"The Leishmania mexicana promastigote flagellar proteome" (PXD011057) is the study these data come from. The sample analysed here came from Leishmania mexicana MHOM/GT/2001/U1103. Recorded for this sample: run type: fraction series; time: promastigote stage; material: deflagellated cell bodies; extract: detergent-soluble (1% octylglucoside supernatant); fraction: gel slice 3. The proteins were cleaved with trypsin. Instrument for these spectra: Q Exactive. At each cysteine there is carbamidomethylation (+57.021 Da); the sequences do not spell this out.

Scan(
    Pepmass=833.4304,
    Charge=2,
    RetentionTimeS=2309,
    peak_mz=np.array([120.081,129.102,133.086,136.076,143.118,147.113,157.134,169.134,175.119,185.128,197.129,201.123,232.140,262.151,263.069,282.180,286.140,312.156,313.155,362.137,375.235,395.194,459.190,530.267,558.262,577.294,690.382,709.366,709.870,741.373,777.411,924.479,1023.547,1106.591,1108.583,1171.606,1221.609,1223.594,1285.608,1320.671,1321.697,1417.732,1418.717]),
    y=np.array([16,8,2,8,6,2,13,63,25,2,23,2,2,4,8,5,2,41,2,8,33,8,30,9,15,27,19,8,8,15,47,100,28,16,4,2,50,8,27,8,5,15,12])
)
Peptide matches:
1) ALPVDM(ox)VFSISDLSR 99%
PTMs: oxidation on M6; Chemical formula: C73H120N18O24S; Calculated mass: 1664.8444 Da; Precursor mass error: +1.1 ppm; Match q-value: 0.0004; Protein: C2 DOCK-type domain-containing protein (LMXM_08_29_0110, E9AM68); Protein's organism: Leishmania mexicana
Assignments: 120.081 = F immonium, 157.134 = a2, 169.134 = int. PV-CO, 175.119 = y1, 185.128 = b2, 197.129 = int. PV, 201.123 = int. SI, 262.151 = y2, 263.069 = int. DM(ox), 282.180 = b3, 312.156 = int. PVD, 362.137 = int. VDM(ox), 375.235 = y3, 459.190 = int. PVDM(ox), 558.262 = int. PVDM(ox)V, 577.294 = y5, 690.382 = y6, 709.366 = y13-CH4SO 2+, 709.870 = y13-CH4SO 2+ isotope, 741.373 = y13 2+, 777.411 = y7, 924.479 = y8, 1023.547 = y9, 1106.591 = y10-CH4SO, 1221.609 = y11-CH4SO, 1285.608 = y11, 1320.671 = y12-CH4SO, 1417.732 = y13-CH4SO